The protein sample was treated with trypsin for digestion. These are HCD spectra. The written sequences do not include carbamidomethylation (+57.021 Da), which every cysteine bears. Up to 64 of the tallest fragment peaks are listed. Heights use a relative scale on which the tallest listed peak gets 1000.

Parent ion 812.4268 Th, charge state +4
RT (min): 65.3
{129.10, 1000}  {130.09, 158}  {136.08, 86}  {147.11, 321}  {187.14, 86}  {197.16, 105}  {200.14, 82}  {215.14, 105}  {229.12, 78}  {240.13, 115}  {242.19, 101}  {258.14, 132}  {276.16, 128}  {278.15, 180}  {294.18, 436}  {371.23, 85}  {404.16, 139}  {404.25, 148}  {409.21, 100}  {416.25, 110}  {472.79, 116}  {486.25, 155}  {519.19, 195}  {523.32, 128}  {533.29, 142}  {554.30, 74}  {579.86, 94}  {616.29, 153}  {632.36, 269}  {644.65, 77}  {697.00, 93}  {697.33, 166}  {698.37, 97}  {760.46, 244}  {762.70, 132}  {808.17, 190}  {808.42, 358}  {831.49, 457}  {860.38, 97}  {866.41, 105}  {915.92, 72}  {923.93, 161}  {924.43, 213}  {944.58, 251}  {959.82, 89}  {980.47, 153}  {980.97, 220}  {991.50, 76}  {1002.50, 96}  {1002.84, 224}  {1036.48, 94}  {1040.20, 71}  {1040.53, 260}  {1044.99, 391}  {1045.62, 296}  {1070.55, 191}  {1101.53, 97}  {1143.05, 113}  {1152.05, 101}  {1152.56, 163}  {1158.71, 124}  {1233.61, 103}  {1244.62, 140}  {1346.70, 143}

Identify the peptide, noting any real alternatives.
KLEDECSELKRDIDDLELTLAKVEKEK
Assignment confidence: secure

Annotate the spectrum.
{"129.10": "y1-H2O", "130.09": "y1-NH3", "147.11": "y1", "187.14": "int. LT-CO", "200.14": "int. AK", "215.14": "int. LT", "229.12": "int. DI", "242.19": "b2", "258.14": "y2-H2O", "276.16": "y2", "371.23": "b3", "404.25": "y3", "416.25": "y7²⁺", "472.79": "y8²⁺", "486.25": "b4", "523.32": "y9²⁺", "533.29": "y4", "579.86": "y10²⁺", "616.29": "b15³⁺", "632.36": "y5", "697.00": "b17³⁺", "697.33": "b17³⁺ isotope", "760.46": "y6", "808.17": "prec-NH3⁴⁺", "808.42": "prec-NH3⁴⁺ isotope", "831.49": "y7", "866.41": "b14²⁺", "923.93": "b15²⁺", "924.43": "b15²⁺ isotope", "944.58": "y8", "980.47": "b16²⁺", "980.97": "b16²⁺ isotope", "1002.50": "y25³⁺", "1002.84": "y25³⁺ isotope", "1036.48": "b17-NH3²⁺", "1040.20": "y26³⁺", "1044.99": "b17²⁺", "1045.62": "y9", "1101.53": "b18²⁺", "1143.05": "b19-H2O²⁺", "1152.05": "b19²⁺", "1152.56": "b19²⁺ isotope", "1158.71": "y10"}

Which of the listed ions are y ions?
y1, y2, y3, y4, y5, y6, y7, y8, y9, y10, y25 and y26.